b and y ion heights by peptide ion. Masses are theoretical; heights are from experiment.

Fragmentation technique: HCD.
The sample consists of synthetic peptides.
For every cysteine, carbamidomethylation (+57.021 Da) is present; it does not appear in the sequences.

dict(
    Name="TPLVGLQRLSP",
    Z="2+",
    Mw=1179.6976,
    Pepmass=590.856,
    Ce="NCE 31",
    ms2=[
    (116.0706,34,"y1"),
    (199.1077,26,"b2"),
    (203.1026,9,"y2"),
    (312.1918,44,"b3"),
    (411.2602,17,"b4"),
    (433.2664,8,"b8^2+"),
    (489.8084,6,"b9^2+"),
    (533.3244,15,"b10^2+"),
    (540.3322,16,"y10^2+"),
    (600.3464,12,"y5"),
    (713.4304,11,"y6"),
    (770.4519,100,"y7"),
    (869.5203,52,"y8"),
    (982.6044,24,"y9"),
    (1065.6415,8,"b10")
]
)

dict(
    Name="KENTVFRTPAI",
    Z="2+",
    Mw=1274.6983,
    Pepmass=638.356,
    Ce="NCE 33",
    ms2=[
    (132.1019,6,"y1"),
    (203.1390,3,"y2"),
    (258.1448,17,"b2"),
    (300.1918,30,"y3"),
    (372.1878,10,"b3"),
    (401.2395,8,"y4"),
    (438.2403,2,"b7^2+"),
    (473.2354,6,"b4"),
    (488.7642,7,"b8^2+"),
    (537.2905,6,"b9^2+"),
    (557.3406,23,"y5"),
    (572.3038,9,"b5"),
    (572.8091,24,"b10^2+"),
    (704.4090,75,"y6"),
    (719.3723,6,"b6"),
    (803.4774,48,"y7"),
    (875.4734,5,"b7"),
    (904.5251,45,"y8"),
    (976.5211,10,"b8"),
    (1018.5680,100,"y9"),
    (1144.6110,2,"b10"),
    (1147.6106,74,"y10")
]
)

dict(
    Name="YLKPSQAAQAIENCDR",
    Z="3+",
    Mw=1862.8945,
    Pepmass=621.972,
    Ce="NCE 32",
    ms2=[
    (175.1190,25,"y1"),
    (277.1547,16,"b2"),
    (290.1459,4,"y2"),
    (359.2001,8,"b6^2+"),
    (394.7187,15,"b7^2+"),
    (403.6767,6,"y6^2+"),
    (405.2496,5,"b3"),
    (430.2372,13,"b8^2+"),
    (450.1765,9,"y3"),
    (494.2665,8,"b9^2+"),
    (529.7851,6,"b10^2+"),
    (564.2195,44,"y4"),
    (693.2621,100,"y5"),
    (717.3930,15,"b6"),
    (788.4301,22,"b7"),
    (794.3808,9,"y14^2+"),
    (806.3461,69,"y6"),
    (845.3987,2,"b15^2+"),
    (859.4672,24,"b8"),
    (877.3832,63,"y7"),
    (1005.4418,24,"y8"),
    (1058.5629,16,"b10"),
    (1076.4789,6,"y9")
]
)

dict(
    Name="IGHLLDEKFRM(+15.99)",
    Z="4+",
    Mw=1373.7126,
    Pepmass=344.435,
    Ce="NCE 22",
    ms2=[
    (299.1625,3,"y4^2+"),
    (308.1717,8,"b3"),
    (322.1544,2,"y2"),
    (325.1870,6,"b6^2+"),
    (363.6838,29,"y5^2+"),
    (402.2096,3,"y9^3+"),
    (421.2168,100,"y10^3+"),
    (469.2228,9,"y3"),
    (477.7393,7,"y7^2+"),
    (534.2813,12,"y8^2+")
]
)

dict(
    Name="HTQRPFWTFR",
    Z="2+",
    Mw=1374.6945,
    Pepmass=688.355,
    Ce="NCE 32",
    ms2=[
    (175.1190,100,"y1"),
    (239.1139,34,"b2"),
    (310.6668,7,"b5^2+"),
    (322.1874,13,"y2"),
    (423.2350,8,"y3"),
    (505.2720,12,"y7^2+"),
    (523.2736,14,"b4"),
    (569.3013,15,"y8^2+"),
    (619.8251,12,"y9^2+"),
    (853.4355,72,"y6"),
    (953.4741,14,"b7"),
    (1201.5901,28,"b9")
]
)

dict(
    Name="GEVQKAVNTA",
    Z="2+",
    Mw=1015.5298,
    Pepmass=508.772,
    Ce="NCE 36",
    ms2=[
    (187.0713,100,"b2"),
    (191.1026,71,"y2"),
    (286.1397,23,"b3"),
    (305.1456,7,"y3"),
    (414.1983,13,"b4"),
    (542.2933,8,"b5"),
    (603.3461,27,"y6"),
    (613.3304,34,"b6"),
    (712.3988,22,"b7"),
    (731.4046,14,"y7"),
    (826.4418,16,"b8"),
    (830.4730,5,"y8")
]
)

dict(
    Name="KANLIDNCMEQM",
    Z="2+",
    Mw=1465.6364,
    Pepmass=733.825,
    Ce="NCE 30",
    ms2=[
    (150.0583,50,"y1"),
    (200.1394,10,"b2"),
    (278.1169,78,"y2"),
    (314.1823,12,"b3"),
    (385.2138,22,"b7^2+"),
    (407.1595,12,"y3"),
    (427.2664,40,"b4"),
    (465.2291,44,"b8^2+"),
    (540.3504,100,"b5"),
    (595.2706,6,"b10^2+"),
    (655.3774,46,"b6"),
    (769.4203,31,"b7"),
    (929.4509,90,"b8"),
    (1060.4915,76,"b9"),
    (1189.5341,96,"b10"),
    (1317.5925,6,"b11")
]
)

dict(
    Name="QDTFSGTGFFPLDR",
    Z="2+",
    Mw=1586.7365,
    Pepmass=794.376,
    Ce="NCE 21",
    ms2=[
    (175.1190,10,"y1"),
    (244.0928,23,"b2"),
    (290.1459,7,"y2"),
    (345.1405,16,"b3"),
    (403.2299,3,"y3"),
    (492.2089,11,"b4"),
    (500.2827,100,"y4"),
    (548.7747,1,"y10^2+"),
    (579.2409,10,"b5"),
    (622.3090,4,"y11^2+"),
    (636.2624,3,"b6"),
    (647.3511,47,"y5"),
    (672.8328,5,"y12^2+"),
    (737.3101,8,"b7"),
    (851.4410,48,"y7"),
    (941.4000,8,"b9"),
    (952.4887,16,"y8"),
    (1009.5101,42,"y9"),
    (1088.4684,14,"b10"),
    (1096.5422,44,"y10"),
    (1243.6106,16,"y11"),
    (1298.6052,1,"b12"),
    (1344.6583,14,"y12"),
    (1413.6321,2,"b13"),
    (1459.6852,2,"y13")
]
)

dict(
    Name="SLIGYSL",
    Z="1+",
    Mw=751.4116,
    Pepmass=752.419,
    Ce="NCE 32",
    ms2=[
    (201.1234,100,"b2"),
    (219.1339,78,"y2"),
    (314.2074,28,"b3"),
    (371.2289,51,"b4"),
    (382.1973,14,"y3"),
    (439.2187,9,"y4"),
    (534.2922,27,"b5"),
    (552.3028,14,"y5")
]
)

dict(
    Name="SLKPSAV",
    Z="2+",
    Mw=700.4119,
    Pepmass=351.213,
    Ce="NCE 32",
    ms2=[
    (118.0863,100,"y1"),
    (189.1234,14,"y2"),
    (201.1234,18,"b2"),
    (257.1552,1,"b5^2+"),
    (276.1554,7,"y3"),
    (329.2183,5,"b3"),
    (373.2082,54,"y4"),
    (501.3031,77,"y5"),
    (513.3031,14,"b5"),
    (584.3402,21,"b6"),
    (614.3872,3,"y6")
]
)

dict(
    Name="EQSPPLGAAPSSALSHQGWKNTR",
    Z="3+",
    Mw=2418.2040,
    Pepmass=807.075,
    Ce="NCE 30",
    ms2=[
    (258.1085,15,"b2"),
    (345.1405,6,"b3"),
    (390.2096,3,"y3"),
    (513.7650,3,"y8^2+"),
    (518.3045,3,"y4"),
    (761.4053,15,"y6"),
    (784.9000,52,"y14^2+"),
    (820.4186,33,"y15^2+"),
    (855.9371,18,"y16^2+"),
    (884.4479,100,"y17^2+"),
    (889.4639,9,"y7"),
    (940.9899,18,"y18^2+"),
    (989.5163,82,"y19^2+"),
    (1026.5228,6,"y8"),
    (1038.0427,73,"y20^2+"),
    (1081.5587,45,"y21^2+"),
    (1113.5548,9,"y9"),
    (1226.6389,3,"y10"),
    (1568.7928,9,"y14")
]
)

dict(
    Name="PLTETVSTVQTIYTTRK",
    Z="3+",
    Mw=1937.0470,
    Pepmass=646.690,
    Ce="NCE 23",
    ms2=[
    (211.1441,24,"b2"),
    (312.1918,8,"b3"),
    (441.2344,3,"b4"),
    (441.7558,3,"y7^2+"),
    (505.3093,5,"y4"),
    (505.7851,5,"y8^2+"),
    (605.8431,2,"y10^2+"),
    (641.3505,30,"b6"),
    (649.3591,8,"y11^2+"),
    (668.3726,20,"y5"),
    (698.8934,8,"y12^2+"),
    (749.4172,17,"y13^2+"),
    (781.4567,6,"y6"),
    (813.9385,17,"y14^2+"),
    (864.4623,100,"y15^2+"),
    (882.5043,9,"y7"),
    (896.4780,3,"b16^2+"),
    (921.0044,18,"y16^2+"),
    (1010.5629,8,"y8")
]
)